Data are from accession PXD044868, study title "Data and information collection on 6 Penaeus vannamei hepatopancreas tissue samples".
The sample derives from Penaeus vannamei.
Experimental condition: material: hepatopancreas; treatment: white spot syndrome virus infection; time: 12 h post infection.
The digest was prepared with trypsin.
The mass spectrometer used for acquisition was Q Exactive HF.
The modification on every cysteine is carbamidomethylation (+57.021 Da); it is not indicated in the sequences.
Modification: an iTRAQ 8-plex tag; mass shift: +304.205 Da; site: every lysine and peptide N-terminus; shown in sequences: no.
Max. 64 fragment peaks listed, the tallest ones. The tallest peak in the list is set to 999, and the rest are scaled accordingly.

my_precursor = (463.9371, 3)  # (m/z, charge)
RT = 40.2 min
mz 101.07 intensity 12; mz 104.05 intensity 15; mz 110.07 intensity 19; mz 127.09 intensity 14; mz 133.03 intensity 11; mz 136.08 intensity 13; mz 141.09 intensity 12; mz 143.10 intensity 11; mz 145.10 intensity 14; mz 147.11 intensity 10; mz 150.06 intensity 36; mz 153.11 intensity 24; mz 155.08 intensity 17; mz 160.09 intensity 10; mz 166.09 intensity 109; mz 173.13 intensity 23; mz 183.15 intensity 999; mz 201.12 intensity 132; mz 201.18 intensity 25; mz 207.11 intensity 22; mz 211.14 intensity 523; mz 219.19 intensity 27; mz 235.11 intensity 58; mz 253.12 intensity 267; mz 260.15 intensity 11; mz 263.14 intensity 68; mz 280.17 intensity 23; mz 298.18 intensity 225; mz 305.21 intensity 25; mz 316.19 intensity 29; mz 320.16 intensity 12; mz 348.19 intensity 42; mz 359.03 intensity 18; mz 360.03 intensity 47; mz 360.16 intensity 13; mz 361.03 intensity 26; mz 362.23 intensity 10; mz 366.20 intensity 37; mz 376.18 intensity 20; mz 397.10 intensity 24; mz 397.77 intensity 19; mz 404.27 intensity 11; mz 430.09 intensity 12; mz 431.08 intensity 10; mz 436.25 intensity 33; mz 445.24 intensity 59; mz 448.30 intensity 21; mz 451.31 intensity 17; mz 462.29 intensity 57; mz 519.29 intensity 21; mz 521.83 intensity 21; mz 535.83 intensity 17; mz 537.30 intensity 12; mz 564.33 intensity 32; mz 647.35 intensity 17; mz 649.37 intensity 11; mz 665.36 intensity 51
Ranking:
1. GKEFGPF - 75%
Neutral mass: 1388.789 Da
Assigned peaks: 166.09 [y1], 263.14 [y2], 462.29 [b3++], 564.33 [b5++], 305.21 [intact tag], 397.77 [b2++], 535.83 [b4++], 320.16 [y3], 362.23 [b1]